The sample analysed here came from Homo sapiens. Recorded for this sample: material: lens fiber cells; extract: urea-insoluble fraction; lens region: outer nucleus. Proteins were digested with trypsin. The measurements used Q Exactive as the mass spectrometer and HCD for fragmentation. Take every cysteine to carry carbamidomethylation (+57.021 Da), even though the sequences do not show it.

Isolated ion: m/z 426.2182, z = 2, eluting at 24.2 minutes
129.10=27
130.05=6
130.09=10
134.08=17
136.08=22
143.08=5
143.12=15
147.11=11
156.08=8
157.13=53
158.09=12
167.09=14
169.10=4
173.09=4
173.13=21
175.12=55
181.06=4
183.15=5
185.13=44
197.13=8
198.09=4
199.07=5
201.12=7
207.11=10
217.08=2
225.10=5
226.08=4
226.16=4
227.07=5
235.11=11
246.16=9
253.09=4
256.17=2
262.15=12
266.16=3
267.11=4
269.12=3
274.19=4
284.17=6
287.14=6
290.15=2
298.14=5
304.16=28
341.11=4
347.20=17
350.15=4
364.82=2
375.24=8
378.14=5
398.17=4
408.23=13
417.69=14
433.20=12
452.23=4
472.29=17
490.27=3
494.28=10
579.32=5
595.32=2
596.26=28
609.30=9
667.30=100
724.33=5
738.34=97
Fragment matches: 136.08 [immonium Y] | 143.08 [int AA] | 157.13 [a2] | 158.09 [y1-NH3] | 175.12 [y1] | 185.13 [b2] | 207.11 [int AY-CO] | 235.11 [int AY] | 256.17 [b3] | 287.14 [y2-NH3] | 304.16 [y2] | 433.20 [y3] | 596.26 [y4] | 667.30 [y5] | 738.34 [y6]
Plausible peptides:
- IAAYEER - 99%
PTMs: none; Formula: C37H58N10O13; Error: +3.9 ppm; Explained intensity: 57%; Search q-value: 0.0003; Observed mass: 850.422 Da; Order taken from the database: none